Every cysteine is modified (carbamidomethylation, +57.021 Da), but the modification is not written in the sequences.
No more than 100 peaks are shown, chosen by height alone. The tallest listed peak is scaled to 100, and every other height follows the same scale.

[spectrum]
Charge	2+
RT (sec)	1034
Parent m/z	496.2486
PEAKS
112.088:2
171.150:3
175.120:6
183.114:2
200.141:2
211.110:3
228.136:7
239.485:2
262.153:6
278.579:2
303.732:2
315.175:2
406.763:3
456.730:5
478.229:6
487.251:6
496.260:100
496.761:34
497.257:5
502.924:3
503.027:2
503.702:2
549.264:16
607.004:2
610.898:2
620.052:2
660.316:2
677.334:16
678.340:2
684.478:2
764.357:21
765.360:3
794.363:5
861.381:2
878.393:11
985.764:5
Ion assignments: 175.12 -> y1 +R, 262.15 -> y2 +S, 478.23 -> y4 +SE, 549.26 -> y5 +A, 764.36 -> y7 +SQ, 878.39 -> y8 +N, 228.14 -> b2 +IN, 861.38 -> y8-NH3, 211.11 -> b2-NH3, 200.14 -> a2, 112.09 -> immonium R-NH3, 765.36 -> y7 isotope
ID: INSQASESR [confident]
Bond coverage: 6 of 8; Protein: AT-rich interactive domain-containing protein 3A (ARID3A, Q99856); Location: 495-503; Organism: Homo sapiens; Observed mass: 990.483 Da; Residues the ladder does not order: S3-Q4, S6-E7

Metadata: The sample was taken from Homo sapiens. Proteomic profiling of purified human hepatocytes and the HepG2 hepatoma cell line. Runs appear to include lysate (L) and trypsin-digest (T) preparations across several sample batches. Experimental condition: method: Q Exactive, LC-MS/MS. The proteins were cleaved with trypsin. MS2 fragmentation method: HCD.